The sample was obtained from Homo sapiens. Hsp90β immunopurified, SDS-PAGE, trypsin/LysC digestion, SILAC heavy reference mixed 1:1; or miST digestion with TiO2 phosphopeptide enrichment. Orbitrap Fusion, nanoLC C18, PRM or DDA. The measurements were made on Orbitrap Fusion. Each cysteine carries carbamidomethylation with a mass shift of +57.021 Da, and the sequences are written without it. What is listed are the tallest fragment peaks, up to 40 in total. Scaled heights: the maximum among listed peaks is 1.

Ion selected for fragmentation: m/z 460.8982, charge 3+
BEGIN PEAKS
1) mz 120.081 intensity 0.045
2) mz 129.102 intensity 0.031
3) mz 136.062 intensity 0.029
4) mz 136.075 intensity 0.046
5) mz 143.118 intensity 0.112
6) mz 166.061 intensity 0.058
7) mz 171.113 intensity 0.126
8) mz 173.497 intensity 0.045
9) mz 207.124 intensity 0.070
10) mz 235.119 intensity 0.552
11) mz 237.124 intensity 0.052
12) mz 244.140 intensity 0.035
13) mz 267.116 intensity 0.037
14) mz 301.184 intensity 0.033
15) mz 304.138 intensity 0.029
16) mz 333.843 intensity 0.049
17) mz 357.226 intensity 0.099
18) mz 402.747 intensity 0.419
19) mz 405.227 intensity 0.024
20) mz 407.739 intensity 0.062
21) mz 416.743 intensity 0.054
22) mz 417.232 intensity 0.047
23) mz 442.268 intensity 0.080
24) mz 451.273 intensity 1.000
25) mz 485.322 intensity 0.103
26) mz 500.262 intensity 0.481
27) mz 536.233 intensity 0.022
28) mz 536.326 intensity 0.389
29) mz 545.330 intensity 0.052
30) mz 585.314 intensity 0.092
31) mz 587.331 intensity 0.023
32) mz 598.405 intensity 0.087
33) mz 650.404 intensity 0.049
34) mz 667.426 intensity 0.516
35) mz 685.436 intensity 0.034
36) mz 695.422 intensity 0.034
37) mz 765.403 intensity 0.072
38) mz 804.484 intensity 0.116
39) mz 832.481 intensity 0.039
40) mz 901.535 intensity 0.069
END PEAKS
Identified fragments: [(171.113, "b2"), (244.140, "y2-H3PO4"), (357.226, "y3-H3PO4"), (485.322, "y4-H3PO4"), (598.405, "y5-H3PO4"), (765.403, "y6-H3PO4"), (500.262, "y8-H3PO4 2+"), (585.314, "y10-H3PO4 2+"), (587.331, "b6-H3PO4"), (143.118, "a2"), (405.227, "internal GLPH")]
Possible sequences:
  IGLPHS(+79.97)IKLS(+79.97)R (99%)
Modifications: phosphorylation on S6 and phosphorylation on S10; Theoretical neutral mass: 1379.6728 Da; Precursor error: +0.0 ppm; Taxon: Homo sapiens; Precursor neutral mass: 1379.673 Da; Residues the ladder does not order: I1-G2, L3-R11